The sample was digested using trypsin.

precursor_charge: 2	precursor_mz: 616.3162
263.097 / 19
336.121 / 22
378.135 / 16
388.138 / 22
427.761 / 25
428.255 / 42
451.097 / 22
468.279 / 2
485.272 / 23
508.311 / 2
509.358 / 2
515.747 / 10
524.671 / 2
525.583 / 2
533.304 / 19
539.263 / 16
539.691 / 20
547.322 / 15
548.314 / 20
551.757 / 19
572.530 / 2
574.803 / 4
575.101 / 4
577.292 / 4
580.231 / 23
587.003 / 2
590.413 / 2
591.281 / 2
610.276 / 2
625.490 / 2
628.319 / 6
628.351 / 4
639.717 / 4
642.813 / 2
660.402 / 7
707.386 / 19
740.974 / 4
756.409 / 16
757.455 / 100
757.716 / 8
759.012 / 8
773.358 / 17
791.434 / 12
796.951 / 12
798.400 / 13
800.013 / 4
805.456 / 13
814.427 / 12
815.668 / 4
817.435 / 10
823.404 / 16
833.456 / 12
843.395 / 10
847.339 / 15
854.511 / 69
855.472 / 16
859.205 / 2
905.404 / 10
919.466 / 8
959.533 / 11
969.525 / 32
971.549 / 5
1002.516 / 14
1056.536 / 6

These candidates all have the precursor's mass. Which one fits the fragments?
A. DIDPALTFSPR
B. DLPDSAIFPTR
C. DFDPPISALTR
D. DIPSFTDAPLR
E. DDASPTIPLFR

C. The b and y ion matches total 1 for A, 1 for B, 9 for C, 0 for D and 0 for E.

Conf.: 0.99
Fragment assignments: 547.322 -> y5 | 660.402 -> y6 | 757.455 -> y7 | 854.511 -> y8 | 427.761 -> y8++ | 969.525 -> y9 | 485.272 -> y9++ | 378.135 -> b3 | 843.395 -> b8